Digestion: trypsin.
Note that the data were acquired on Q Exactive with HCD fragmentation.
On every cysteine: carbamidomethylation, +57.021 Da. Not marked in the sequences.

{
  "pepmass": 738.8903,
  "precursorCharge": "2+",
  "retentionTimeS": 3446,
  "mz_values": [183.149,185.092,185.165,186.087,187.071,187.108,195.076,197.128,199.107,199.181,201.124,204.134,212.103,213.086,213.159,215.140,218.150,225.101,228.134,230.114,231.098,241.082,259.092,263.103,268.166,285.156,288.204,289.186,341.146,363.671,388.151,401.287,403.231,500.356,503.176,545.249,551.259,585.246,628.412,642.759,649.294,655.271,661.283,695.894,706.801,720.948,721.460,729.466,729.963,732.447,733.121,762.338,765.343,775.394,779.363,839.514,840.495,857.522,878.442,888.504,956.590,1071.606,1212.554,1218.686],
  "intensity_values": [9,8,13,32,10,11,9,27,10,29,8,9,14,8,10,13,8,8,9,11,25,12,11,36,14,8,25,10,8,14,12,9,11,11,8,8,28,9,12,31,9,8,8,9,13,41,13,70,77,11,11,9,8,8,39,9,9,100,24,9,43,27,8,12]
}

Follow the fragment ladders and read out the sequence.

The neutral mass calculated from the precursor m/z 738.8903 and charge 2+ is 1475.766 Da.

Here is the y series, read from the C-terminus and starting from water plus a proton (19.018):
y2 288.204: +269.186 = maybe L/I + R; order not shown
y3 401.287: +113.083 = L/I
y4 500.356: +99.069 = V
y5 628.412: +128.056 = Q
y6 729.466: +101.054 = T
y7 857.522: +128.056 = Q
y8 956.590: +99.068 = V
y10 1218.686: +262.096 = maybe D + F, or M + M; order not shown
MH+ exceeds the last y ion by 258.09, corresponding to perhaps E + E

So far the sequence reads <258.09><262.096>VQTQVL<269.186>, with masses in place of the unread parts. Any L could be I.

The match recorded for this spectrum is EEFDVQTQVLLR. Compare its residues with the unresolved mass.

258.09 = EE (calculated 258.085)
262.096 = FD (calculated 262.095)
269.186 = LR (calculated 269.185)
The whole peptide comes to 1475.762 Da, against 1475.766 measured.

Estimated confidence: 99%
Fragment annotation: {"a2": 231.098, "b2-H2O": 241.082, "b2": 259.092, "y2": 288.204, "b3-H2O": 388.151, "y3": 401.287, "y4": 500.356, "b4-H2O": 503.176, "y5": 628.412, "y6": 729.466, "y7-H2O": 839.514, "y7-NH3": 840.495, "y7": 857.522, "y8": 956.590, "y10": 1218.686}